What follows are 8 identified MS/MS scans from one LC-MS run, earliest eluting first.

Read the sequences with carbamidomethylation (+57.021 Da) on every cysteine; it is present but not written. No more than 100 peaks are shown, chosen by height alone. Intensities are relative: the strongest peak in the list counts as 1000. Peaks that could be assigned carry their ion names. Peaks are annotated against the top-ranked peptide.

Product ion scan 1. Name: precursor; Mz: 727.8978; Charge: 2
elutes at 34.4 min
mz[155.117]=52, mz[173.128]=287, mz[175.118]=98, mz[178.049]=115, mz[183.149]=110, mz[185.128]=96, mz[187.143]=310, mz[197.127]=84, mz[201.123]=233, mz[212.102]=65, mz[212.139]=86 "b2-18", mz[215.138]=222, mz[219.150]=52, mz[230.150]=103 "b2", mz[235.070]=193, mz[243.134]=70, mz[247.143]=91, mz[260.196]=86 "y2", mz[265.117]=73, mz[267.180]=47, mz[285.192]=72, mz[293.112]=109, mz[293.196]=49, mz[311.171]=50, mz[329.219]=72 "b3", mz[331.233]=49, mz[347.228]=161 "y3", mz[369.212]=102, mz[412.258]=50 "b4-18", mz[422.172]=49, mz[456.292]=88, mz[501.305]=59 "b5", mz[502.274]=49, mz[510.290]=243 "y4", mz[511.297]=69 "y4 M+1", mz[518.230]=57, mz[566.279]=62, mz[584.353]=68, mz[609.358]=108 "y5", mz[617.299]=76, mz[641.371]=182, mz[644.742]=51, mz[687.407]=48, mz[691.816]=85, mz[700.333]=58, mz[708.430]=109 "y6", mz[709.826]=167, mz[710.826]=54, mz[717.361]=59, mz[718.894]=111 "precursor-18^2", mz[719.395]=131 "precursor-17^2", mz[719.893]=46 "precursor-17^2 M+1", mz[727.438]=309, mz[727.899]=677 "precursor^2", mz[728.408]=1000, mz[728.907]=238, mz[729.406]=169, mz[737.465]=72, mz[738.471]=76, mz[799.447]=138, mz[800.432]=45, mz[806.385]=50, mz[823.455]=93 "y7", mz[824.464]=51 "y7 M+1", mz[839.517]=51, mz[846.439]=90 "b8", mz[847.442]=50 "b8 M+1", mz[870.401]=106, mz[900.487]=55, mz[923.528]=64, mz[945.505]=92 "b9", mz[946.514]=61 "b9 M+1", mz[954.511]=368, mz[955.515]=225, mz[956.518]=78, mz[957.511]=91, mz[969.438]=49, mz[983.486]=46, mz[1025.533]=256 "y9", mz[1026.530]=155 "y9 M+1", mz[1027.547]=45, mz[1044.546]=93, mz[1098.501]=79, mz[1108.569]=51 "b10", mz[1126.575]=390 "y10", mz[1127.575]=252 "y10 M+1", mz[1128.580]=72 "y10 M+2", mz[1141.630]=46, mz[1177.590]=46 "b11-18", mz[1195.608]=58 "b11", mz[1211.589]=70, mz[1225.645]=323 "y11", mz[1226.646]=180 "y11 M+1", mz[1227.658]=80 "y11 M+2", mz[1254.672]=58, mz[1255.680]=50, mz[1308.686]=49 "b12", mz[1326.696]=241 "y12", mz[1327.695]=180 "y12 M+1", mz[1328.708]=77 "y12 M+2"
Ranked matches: {"KTVTAMDVVYSLK": 0.99}
Neutral mass: 1453.781 Da

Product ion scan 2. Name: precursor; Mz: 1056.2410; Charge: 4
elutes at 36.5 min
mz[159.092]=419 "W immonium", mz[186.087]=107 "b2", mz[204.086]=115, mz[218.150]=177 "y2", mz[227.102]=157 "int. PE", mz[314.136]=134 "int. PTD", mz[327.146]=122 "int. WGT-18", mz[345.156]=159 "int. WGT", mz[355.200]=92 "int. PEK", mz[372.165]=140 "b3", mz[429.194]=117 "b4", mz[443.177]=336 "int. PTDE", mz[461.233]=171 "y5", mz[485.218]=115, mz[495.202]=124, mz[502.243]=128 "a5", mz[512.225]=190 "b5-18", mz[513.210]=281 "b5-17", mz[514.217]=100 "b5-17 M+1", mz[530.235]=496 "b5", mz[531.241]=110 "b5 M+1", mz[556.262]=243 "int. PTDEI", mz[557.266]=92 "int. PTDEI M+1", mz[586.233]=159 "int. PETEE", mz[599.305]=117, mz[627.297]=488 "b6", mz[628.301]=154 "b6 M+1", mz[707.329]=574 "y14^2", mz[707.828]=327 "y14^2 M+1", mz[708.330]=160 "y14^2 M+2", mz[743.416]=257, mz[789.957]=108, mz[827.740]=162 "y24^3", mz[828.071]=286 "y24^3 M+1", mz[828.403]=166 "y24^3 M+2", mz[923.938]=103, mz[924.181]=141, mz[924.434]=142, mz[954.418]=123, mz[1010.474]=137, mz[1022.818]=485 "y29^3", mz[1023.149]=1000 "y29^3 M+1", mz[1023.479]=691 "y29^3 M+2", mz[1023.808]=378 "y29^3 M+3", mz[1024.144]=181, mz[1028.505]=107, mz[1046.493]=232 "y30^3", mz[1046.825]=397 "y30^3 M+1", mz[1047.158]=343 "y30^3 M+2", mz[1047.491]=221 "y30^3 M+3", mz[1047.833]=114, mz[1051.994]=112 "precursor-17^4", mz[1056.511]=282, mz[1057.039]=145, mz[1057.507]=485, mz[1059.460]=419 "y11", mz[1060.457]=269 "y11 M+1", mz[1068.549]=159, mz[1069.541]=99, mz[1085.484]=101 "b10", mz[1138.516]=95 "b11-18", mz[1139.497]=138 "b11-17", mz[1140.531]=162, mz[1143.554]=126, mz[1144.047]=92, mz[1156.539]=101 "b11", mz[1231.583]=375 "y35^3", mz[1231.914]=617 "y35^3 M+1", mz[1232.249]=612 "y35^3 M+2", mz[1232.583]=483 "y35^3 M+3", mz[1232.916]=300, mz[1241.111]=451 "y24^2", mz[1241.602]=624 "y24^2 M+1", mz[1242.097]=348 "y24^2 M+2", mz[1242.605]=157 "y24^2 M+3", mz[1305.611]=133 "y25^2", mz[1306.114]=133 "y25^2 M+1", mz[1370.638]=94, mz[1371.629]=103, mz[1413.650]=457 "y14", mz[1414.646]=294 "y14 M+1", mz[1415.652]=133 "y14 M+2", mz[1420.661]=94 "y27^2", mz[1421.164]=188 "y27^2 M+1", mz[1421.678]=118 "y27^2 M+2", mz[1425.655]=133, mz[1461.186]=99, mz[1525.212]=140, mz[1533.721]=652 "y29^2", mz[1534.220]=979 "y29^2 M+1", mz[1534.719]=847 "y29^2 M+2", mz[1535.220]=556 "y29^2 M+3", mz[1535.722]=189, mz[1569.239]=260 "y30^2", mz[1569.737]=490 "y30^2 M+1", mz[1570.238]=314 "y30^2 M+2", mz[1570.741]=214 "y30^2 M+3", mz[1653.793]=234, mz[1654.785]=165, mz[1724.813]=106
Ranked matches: {"ANWGTPTDEIAPETEEPVTEGEKIVDPEKPAGEEDAGDAK": 0.99}
Neutral mass: 4220.935 Da

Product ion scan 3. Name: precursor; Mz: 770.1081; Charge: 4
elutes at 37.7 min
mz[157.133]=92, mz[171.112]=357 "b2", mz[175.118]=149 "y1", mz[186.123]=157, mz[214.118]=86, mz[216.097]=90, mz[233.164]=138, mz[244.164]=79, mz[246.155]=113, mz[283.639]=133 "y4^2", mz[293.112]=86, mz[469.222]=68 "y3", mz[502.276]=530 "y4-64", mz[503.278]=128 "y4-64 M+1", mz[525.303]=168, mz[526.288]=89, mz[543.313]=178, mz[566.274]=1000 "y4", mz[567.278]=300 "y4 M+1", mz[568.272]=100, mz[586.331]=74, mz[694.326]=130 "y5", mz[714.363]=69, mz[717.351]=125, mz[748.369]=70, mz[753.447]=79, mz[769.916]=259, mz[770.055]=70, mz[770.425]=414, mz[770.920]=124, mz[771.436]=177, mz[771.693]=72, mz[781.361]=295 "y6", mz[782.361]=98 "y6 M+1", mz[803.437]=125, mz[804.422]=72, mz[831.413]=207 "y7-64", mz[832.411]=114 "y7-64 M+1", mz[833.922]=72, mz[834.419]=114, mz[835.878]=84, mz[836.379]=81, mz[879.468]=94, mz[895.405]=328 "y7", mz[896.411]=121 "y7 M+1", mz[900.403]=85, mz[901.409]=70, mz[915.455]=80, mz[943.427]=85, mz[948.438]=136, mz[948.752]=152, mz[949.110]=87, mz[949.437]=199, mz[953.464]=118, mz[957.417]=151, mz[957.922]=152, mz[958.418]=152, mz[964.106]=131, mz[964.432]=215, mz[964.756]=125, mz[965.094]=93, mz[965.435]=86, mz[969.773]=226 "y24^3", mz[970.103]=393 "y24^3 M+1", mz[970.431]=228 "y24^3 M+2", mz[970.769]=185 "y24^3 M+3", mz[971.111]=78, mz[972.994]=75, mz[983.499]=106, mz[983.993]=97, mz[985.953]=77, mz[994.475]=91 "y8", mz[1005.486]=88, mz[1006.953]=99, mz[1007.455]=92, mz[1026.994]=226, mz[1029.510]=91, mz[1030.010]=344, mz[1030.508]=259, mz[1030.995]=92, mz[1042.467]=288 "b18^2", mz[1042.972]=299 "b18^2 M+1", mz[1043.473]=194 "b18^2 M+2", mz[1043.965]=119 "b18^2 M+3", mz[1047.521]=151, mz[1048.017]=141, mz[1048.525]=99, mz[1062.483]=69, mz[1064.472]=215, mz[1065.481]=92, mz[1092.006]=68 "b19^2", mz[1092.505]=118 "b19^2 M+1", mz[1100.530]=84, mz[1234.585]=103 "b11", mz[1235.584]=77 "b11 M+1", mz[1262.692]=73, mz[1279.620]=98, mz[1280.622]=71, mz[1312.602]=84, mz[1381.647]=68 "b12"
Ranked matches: {"AVYECLRGGLDFTKDDENVNSQPFM(+15.99)R": 0.99}
Neutral mass: 3076.403 Da

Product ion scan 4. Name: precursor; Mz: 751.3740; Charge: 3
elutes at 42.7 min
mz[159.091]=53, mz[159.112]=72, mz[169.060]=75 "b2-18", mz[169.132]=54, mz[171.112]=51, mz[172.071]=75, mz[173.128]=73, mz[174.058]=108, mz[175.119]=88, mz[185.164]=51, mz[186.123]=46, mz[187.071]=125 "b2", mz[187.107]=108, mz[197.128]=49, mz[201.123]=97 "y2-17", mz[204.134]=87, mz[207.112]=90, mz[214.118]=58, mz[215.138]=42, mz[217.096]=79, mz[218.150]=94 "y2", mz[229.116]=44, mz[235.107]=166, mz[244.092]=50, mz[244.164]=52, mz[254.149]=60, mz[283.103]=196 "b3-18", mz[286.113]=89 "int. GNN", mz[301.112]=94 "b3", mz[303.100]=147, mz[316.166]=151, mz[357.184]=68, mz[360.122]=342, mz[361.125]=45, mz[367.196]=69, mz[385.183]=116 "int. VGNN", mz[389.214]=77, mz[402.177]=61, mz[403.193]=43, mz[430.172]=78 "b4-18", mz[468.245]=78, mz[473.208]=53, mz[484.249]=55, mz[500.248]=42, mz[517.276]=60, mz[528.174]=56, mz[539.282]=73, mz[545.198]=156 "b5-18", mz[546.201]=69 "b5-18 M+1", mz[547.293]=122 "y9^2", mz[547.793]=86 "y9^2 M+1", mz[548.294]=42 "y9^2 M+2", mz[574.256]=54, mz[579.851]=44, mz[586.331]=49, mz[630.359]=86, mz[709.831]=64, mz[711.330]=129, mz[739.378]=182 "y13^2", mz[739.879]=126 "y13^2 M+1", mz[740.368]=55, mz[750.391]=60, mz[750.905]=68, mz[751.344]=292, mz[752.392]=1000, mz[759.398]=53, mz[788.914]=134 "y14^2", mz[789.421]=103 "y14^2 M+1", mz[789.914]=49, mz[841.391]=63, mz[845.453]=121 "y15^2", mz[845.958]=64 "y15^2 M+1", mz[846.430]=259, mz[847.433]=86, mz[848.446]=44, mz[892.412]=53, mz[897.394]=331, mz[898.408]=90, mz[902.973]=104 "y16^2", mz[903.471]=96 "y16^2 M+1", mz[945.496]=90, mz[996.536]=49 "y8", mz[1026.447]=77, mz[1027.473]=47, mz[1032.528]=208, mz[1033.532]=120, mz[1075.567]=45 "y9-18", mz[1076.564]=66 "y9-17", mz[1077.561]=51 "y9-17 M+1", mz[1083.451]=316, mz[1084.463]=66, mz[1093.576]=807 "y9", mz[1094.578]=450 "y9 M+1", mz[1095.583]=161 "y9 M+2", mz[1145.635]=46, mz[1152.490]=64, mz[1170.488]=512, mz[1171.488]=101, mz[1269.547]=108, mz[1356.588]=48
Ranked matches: {"EGNFDLVGNNVPVFFNRDAK": 0.90}
Neutral mass: 2251.100 Da
Probable co-eluting peptide: FSVSGEGEGDATYGK, 2+, precursor 752.33. Ions: 204.13 [y2]; 235.11 [b2]; 367.20 [y3]; 468.25 [y4]; 539.28 [y5]; 711.33 [y7]; 897.39 [y9]; 1083.45 [y11]; 1170.49 [y12]; 1356.59 [y14]

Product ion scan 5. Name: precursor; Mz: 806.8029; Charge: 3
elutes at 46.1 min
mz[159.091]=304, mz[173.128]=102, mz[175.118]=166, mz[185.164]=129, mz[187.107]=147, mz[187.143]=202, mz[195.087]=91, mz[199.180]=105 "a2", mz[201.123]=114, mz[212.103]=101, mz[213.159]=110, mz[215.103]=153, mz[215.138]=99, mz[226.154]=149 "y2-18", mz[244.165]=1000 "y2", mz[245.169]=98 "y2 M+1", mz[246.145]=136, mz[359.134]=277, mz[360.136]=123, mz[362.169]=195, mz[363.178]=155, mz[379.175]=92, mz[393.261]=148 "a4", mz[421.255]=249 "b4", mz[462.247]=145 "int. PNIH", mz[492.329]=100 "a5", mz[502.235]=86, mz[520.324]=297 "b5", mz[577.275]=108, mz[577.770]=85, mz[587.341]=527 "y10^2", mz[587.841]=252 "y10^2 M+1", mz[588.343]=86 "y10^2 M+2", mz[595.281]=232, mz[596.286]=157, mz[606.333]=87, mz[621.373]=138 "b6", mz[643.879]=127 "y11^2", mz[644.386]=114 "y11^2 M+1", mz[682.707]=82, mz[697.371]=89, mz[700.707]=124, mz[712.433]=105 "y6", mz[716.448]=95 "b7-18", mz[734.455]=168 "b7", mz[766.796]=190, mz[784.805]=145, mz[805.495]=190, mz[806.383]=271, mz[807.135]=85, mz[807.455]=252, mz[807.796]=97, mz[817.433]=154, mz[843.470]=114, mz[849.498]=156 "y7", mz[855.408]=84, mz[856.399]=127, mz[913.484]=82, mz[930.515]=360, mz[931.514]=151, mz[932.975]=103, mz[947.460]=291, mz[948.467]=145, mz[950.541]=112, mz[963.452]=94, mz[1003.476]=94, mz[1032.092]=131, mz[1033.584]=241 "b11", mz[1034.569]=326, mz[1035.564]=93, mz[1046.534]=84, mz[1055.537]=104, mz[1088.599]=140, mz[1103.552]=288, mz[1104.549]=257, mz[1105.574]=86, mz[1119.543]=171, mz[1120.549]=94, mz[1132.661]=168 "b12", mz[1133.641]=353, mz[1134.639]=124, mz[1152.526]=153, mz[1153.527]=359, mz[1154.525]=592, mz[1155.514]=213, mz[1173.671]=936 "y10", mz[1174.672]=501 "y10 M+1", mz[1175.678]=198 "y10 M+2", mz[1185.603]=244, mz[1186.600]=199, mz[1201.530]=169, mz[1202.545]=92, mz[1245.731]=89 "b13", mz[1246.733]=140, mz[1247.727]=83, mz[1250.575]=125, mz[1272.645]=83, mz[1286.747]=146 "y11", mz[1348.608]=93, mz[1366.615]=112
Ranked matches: {"LLGHVTIANGGVLPNIHQNLLPK": 0.99}
Neutral mass: 2417.387 Da

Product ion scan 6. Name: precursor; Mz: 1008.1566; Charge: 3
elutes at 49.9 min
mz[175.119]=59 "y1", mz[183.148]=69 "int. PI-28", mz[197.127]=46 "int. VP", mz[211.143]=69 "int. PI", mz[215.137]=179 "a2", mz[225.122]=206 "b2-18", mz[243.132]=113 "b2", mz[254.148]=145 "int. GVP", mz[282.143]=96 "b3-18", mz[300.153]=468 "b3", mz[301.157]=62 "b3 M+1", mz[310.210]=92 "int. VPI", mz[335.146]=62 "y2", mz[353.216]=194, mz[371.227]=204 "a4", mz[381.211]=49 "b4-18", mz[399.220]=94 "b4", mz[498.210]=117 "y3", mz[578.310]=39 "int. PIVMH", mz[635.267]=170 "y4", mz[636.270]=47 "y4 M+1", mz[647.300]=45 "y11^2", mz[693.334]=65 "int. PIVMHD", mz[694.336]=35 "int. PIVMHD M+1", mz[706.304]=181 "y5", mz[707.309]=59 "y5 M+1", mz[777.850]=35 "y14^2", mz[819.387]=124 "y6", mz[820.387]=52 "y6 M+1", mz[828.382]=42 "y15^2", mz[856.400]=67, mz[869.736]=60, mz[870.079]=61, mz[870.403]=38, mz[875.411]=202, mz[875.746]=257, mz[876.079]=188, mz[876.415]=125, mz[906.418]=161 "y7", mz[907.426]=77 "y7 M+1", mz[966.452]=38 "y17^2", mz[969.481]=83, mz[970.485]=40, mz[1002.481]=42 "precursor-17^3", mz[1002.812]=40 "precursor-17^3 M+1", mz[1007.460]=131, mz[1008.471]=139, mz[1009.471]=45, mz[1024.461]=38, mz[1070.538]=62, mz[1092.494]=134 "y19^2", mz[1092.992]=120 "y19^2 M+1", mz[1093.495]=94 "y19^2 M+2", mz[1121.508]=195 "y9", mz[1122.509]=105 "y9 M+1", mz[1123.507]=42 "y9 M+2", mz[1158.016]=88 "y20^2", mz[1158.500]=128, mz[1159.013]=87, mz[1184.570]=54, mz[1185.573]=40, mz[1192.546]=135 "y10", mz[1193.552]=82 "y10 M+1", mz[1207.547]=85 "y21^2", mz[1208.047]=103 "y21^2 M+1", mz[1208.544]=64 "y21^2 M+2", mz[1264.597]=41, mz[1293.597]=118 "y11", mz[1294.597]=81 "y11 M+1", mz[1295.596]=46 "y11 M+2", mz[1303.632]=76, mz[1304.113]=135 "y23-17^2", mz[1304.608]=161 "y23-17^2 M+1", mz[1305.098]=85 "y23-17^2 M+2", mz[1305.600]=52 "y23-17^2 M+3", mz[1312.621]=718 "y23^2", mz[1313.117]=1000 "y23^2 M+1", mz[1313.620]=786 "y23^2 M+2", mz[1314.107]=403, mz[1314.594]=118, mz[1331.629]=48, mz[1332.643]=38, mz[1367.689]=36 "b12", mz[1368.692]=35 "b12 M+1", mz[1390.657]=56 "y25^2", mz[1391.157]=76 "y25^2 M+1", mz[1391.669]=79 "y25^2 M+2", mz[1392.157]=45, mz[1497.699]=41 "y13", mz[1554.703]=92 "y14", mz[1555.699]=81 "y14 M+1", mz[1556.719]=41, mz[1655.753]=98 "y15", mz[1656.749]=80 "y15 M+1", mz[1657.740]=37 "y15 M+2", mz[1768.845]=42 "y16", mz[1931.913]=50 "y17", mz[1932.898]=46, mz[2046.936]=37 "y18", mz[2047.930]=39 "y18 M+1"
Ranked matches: {"ELGVPIVMHDYLTGGFTANTSLAHYCR": 0.99}
Neutral mass: 3021.448 Da

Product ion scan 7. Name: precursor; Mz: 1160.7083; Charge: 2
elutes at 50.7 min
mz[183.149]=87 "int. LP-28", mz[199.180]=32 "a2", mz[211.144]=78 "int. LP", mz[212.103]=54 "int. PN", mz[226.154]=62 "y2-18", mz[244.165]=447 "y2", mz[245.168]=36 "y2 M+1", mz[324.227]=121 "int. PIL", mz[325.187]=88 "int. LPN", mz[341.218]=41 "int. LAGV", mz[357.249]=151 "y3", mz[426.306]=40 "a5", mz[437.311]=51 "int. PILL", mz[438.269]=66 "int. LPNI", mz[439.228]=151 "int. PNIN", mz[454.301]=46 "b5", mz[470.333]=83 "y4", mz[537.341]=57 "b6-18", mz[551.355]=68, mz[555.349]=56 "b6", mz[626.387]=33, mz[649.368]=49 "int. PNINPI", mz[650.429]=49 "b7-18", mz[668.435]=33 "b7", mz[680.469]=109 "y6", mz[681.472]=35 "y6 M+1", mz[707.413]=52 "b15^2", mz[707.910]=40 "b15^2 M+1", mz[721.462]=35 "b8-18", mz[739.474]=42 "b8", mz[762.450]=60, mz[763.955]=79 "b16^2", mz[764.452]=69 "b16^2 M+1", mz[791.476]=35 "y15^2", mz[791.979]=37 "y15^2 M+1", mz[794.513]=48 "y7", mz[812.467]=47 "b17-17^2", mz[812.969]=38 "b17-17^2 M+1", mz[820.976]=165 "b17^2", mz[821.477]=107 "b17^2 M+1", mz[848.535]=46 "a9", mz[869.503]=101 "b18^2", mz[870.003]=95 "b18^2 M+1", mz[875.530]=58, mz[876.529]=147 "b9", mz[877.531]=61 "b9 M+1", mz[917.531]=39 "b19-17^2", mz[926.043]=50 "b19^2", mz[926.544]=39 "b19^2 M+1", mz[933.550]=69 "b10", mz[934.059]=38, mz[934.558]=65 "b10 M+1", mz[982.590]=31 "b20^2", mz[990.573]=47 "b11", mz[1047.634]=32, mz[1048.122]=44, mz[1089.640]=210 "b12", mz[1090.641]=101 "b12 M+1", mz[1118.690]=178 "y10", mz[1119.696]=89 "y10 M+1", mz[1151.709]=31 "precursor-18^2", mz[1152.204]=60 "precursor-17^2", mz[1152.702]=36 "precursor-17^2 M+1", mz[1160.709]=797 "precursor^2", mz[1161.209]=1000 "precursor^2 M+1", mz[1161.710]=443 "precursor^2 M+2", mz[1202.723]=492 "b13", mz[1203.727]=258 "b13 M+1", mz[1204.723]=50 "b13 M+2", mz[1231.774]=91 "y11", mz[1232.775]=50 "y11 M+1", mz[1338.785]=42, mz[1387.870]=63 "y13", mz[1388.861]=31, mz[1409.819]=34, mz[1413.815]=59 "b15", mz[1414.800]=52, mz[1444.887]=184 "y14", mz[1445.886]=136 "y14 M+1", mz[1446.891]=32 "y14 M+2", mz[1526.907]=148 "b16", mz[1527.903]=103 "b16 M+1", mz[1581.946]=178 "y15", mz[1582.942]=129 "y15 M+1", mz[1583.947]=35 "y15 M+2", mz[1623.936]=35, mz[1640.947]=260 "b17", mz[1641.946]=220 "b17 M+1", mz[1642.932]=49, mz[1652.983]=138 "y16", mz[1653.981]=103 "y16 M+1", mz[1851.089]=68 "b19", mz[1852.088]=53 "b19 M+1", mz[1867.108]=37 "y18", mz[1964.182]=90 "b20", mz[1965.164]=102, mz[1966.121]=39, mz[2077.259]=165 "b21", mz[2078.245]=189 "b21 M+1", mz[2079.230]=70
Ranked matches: {"LLAGVTIAHGGVLPNINPILLPK": 0.99}
Neutral mass: 2319.402 Da

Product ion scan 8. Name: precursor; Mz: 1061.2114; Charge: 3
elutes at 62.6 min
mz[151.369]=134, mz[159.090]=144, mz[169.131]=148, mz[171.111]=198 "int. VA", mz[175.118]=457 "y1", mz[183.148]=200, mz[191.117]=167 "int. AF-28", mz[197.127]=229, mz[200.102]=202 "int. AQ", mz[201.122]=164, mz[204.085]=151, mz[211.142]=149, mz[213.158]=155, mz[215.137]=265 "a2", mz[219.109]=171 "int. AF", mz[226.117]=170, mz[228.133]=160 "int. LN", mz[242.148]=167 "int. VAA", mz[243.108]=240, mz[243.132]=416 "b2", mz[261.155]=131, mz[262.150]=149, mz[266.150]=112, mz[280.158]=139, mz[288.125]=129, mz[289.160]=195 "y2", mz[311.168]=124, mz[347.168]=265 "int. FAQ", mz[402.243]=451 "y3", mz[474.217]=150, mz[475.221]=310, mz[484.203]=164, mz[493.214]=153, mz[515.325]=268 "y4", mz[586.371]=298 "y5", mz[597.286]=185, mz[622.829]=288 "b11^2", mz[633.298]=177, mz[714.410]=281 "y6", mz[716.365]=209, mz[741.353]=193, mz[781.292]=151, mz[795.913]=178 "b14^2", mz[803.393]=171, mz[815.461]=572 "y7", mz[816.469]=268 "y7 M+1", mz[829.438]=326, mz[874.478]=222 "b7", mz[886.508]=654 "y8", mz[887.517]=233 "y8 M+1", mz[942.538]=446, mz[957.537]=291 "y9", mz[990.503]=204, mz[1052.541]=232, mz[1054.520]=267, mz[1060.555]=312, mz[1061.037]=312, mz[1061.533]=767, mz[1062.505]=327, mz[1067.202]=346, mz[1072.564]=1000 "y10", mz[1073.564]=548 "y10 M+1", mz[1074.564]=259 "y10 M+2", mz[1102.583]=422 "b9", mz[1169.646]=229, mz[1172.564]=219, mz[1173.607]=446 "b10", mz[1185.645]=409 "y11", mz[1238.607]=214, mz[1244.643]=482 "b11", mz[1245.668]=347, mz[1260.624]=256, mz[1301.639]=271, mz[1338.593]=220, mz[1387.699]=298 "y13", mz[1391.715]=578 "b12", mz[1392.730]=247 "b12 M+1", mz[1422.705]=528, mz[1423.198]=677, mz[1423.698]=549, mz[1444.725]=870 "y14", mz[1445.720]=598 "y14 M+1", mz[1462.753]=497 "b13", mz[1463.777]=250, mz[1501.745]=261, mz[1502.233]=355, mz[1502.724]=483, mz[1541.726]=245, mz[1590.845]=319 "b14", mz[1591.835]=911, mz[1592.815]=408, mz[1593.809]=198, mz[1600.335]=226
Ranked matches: {"LELAQYREVAAFAQFGSDLDAATQALLNR": 0.99}
Neutral mass: 3180.612 Da

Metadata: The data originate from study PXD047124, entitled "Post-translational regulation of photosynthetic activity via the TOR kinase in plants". The sample was taken from Nicotiana benthamiana. The study asks how TOR kinase regulates the chloroplast ppGpp synthase RSH3. Proteomic runs in Nicotiana benthamiana leaves test proximity labelling of proteins by TurboID-LST8 against a TurboID-YFP control (with or without co-expressed RSH3-GFP, 30 min or 2 h biotin). They also map phosphosites on immunoprecipitated RSH3 N-terminal region-GFP after TOR inhibition with AZD-8055 or a mock control. Recorded for this sample: material: leaf; treatment: AZD-8055 (TOR inhibitor); dose: 10 µM. The protease used was trypsin. Instrument used: Q Exactive. Fragmentation used: HCD.